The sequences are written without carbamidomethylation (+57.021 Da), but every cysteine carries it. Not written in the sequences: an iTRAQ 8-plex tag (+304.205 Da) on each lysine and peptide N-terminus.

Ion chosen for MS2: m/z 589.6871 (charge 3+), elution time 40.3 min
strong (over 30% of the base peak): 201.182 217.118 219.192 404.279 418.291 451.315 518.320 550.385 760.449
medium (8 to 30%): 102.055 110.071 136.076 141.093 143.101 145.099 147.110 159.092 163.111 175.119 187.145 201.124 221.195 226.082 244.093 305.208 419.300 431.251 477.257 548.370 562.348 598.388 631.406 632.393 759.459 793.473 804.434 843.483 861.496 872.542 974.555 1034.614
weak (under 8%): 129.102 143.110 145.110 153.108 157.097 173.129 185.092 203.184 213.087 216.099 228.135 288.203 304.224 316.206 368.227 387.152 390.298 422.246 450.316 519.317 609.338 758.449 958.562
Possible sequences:
1. VNLETLNEVK | 99%
Chemical formula: C64[13C]14H135N19[15N]2O24
Intensity explained: 30%
Cleavages seen: 8 of 9
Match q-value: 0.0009
Observed mass: 1766.039 Da
Peak assignments: {"y1+": 451.315, "y2+": 550.385, "y4+": 793.473, "b1+": 404.279, "b2+": 518.320, "b3+": 631.406, "b4+": 760.449, "b5+": 861.496, "b5-H2O+": 843.483, "immonium E": 102.055}

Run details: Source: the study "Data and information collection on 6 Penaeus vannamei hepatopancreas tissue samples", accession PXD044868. Sample organism: Penaeus vannamei. The sample: material: hepatopancreas; treatment: white spot syndrome virus infection; time: 12 h post infection. The proteins underwent trypsin digestion. Instrument of acquisition: Q Exactive HF.